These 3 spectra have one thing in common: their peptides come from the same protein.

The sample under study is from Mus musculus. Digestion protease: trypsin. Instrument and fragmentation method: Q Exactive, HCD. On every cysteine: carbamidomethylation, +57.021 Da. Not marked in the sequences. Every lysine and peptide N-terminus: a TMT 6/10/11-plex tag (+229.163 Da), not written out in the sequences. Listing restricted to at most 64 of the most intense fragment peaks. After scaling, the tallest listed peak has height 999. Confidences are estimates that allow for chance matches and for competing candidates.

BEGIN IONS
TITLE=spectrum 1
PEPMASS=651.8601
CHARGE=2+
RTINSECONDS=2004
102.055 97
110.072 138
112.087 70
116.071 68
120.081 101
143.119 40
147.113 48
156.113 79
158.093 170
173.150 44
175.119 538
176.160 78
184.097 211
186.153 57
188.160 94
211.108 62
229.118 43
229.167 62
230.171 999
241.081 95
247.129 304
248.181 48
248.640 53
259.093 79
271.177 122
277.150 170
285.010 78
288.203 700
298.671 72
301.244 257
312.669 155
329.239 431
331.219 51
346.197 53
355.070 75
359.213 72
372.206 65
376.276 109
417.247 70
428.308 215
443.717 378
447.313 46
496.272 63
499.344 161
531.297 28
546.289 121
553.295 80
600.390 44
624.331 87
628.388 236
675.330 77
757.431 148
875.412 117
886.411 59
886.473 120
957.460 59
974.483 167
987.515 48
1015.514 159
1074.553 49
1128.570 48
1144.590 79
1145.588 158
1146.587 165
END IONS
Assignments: y1 +R 175.119, y2 +L 288.203, y3 +Q[+0.9840] 417.247, y4 +E 546.289, y5 +E 675.330, y7 +AE 875.412, y8 +V 974.483, b1 +V 329.239, b2 +V 428.308, b3 +A 499.344, b4 +E 628.388, b5 +E 757.431, b6 +E 886.473, b7 +Q[+0.9840] 1015.514, y1-NH3 158.093, y2-NH3 271.177, y8-NH3 957.460, a1 301.244, a4 600.390, a7 987.515, int. EE-H2O 241.081, int. EE 259.093, Imm-E 102.055, Imm-R-NH3 112.087, intact tag 230.171
Candidate sequences:
1) VVAEEEQ[+0.9840]LR 0.99

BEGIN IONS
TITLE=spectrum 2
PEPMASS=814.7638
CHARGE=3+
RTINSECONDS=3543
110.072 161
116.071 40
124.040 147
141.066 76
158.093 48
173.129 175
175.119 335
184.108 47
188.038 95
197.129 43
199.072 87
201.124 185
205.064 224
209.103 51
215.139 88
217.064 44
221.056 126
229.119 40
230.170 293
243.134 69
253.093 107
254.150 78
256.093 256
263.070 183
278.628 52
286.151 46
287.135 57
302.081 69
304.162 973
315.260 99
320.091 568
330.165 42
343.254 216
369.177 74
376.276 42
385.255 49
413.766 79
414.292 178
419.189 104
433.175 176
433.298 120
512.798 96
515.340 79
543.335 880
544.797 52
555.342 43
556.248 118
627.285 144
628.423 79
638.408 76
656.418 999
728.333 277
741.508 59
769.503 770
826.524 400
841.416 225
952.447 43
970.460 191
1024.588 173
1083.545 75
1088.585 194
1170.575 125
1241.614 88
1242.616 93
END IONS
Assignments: y1 +R 175.119, y2 +E 304.162, y3 +N[+0.9840] 419.189, y4 +H 556.248, y4++ 278.628, y5 +A 627.285, y6 +T 728.333, y7 +I 841.416, y8 +E 970.460, y9 +L 1083.545, y10 +S 1170.575, y11 +A 1241.614, b1 +I 343.254, b2 +A 414.292, b3 +E 543.335, b4 +L 656.418, b5 +L 769.503, b6 +G 826.524, b8 +M[+15.9949]D 1088.585, y1-NH3 158.093, y2-H2O 286.151, y2-NH3 287.135, y8-H2O 952.447, b4-H2O 638.408, b8-CH4SO 1024.588, a1 315.260, a3 515.340, a4 628.423, a5 741.508, int. SL-CO 173.129, int. IT-H2O 197.129, int. SL 201.124, int. GM[+15.9949] 205.064, int. AH 209.103, int. IT 215.139, int. DL 229.119, int. EL 243.134, int. HN[+0.9840] 253.093, int. M[+15.9949]D 263.070, int. GM[+15.9949]D 320.091, int. SLE 330.165, int. LGM[+15.9949]D 433.175, Imm-H 110.072, intact tag 230.170, y11 isotope 1242.616
Candidate sequences:
1) IAELLGM[+15.9949]DLASLEITAHN[+0.9840]ER 0.99

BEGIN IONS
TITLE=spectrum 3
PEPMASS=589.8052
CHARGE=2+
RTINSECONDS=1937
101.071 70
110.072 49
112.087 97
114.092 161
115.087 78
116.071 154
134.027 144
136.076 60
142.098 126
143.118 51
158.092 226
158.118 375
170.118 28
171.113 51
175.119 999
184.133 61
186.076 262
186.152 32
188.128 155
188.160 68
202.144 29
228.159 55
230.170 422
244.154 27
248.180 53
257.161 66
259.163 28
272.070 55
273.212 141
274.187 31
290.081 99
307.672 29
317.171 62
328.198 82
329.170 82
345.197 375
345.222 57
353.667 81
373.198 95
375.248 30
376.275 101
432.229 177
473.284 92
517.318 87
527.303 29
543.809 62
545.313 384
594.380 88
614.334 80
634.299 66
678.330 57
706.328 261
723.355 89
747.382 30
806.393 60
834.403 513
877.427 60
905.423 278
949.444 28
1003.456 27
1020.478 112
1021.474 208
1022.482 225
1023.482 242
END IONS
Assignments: y1 +R 175.119, y2 +V 274.187, y3 +A 345.222, y5 +CQ[+0.9840] 634.299, y6 +L 747.382, b1 +D 345.197, b2 +S 432.229, b3 +L 545.313, b6 +CQ[+0.9840]A 905.423, y1-NH3 158.092, y2-NH3 257.161, y3-NH3 328.198, b3-H2O 527.303, a3 517.318, a6 877.427, Imm-R-NH3 112.087, intact tag 230.170
Candidate sequences:
1) DSLCQ[+0.9840]AVR 0.99

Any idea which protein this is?
Ryanodine receptor 1 (Ryr1, E9PZQ0).